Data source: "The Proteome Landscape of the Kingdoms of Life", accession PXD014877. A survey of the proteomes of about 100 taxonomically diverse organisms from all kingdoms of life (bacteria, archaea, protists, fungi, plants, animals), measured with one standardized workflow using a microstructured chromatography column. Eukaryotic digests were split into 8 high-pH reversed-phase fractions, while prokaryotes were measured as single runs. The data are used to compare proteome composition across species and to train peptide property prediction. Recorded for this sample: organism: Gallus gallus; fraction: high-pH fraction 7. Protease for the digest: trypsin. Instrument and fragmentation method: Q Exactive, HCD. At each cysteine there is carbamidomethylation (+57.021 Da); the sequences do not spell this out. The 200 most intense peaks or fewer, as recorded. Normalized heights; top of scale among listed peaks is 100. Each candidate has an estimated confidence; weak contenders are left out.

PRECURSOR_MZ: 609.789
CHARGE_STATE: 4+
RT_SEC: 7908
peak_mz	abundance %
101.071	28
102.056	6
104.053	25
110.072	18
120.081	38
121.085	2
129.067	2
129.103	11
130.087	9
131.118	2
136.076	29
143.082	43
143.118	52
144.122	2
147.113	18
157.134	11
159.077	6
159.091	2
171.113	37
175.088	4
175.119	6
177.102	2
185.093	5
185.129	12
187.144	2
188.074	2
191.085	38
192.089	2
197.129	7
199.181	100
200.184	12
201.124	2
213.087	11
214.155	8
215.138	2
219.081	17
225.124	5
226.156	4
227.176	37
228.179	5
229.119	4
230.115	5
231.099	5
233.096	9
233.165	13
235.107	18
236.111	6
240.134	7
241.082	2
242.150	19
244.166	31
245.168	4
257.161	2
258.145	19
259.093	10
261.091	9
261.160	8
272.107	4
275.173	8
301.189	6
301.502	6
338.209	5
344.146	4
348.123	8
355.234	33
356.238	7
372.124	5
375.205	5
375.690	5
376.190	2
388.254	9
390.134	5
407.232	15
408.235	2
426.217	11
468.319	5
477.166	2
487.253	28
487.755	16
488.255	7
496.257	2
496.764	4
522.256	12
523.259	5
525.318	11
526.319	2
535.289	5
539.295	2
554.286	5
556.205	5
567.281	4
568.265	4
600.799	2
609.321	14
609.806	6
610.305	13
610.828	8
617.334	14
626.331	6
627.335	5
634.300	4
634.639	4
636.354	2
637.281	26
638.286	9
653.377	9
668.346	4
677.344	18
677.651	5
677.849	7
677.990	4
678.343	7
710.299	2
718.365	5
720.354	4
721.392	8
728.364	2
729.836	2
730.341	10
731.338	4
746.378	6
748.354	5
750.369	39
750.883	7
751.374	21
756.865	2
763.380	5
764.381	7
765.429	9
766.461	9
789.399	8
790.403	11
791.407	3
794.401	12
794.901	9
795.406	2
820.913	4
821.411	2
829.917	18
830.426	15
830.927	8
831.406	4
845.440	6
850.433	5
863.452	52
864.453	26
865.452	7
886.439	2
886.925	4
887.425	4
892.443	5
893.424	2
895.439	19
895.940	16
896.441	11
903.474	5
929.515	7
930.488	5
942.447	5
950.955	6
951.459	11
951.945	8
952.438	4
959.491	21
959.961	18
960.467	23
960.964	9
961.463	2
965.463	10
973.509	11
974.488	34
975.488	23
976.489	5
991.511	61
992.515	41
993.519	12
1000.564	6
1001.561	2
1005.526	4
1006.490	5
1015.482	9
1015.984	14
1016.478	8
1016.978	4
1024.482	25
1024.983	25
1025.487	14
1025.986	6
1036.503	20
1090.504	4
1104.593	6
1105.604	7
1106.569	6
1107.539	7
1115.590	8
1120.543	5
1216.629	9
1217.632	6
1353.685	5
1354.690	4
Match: VASMEEMASFHTDAYLQHLQK (99%)
PTMs: none
Chemical formula: C106H162N28O34S2
Calculated monoisotopic mass: 2435.1250 Da
Intensity explained: 35%
Bond coverage: 19 of 20
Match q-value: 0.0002
Measured neutral mass: 2435.127 Da
Matched peaks:
147.11,y1
275.17,y2
388.25,y3
525.32,y4
653.38,y5
766.46,y6
929.52,y7
1000.56,y8
1115.59,y9
1216.63,y10
1353.69,y11
677.34,y11^2
750.88,y12^2
794.40,y13^2
829.92,y14^2
895.44,y15^2
959.96,y16^2
1024.48,y17^2
171.11,b2
258.15,b3
129.10,y1-H2O
130.09,y1-NH3
257.16,y2-H2O
636.35,y5-NH3
668.35,y11-H2O^2
820.91,y14-H2O^2
886.44,y15-H2O^2
886.93,y15-NH3^2
950.96,y16-H2O^2
951.46,y16-NH3^2
1015.48,y17-H2O^2
1015.98,y17-NH3^2
240.13,b3-H2O
143.12,a2
348.12,int SME
372.12,int MEE-H2O
390.13,int MEE
477.17,int SMEE
101.07,Q immonium
102.06,E immonium
104.05,M immonium
110.07,H immonium
120.08,F immonium
136.08,Y immonium
121.09,F immonium+i
144.12,a2+i
526.32,y4+i
677.85,y11^2+i
794.90,y13^2+i
795.41,y13^2+2i
821.41,y14-H2O^2+i
830.43,y14^2+i
830.93,y14^2+2i
887.43,y15-NH3^2+i
895.94,y15^2+i
896.44,y15^2+2i
960.47,y16^2+i
960.96,y16^2+2i
961.46,y16^2+3i
1001.56,y8+i
1016.48,y17-NH3^2+i
1016.98,y17-NH3^2+2i
1024.98,y17^2+i
1025.49,y17^2+2i
1025.99,y17^2+3i
1217.63,y10+i
1354.69,y11+i
Further peaks fit a co-eluting peptide: IIQLLDDYPK (2+, m/z 609.34): b2 227.18, y2 244.17, b3 355.23, y3 407.23, b4 468.32, y4 522.26, y5 637.28, y6 750.37, y7 863.45, y8 991.51, y9 1104.59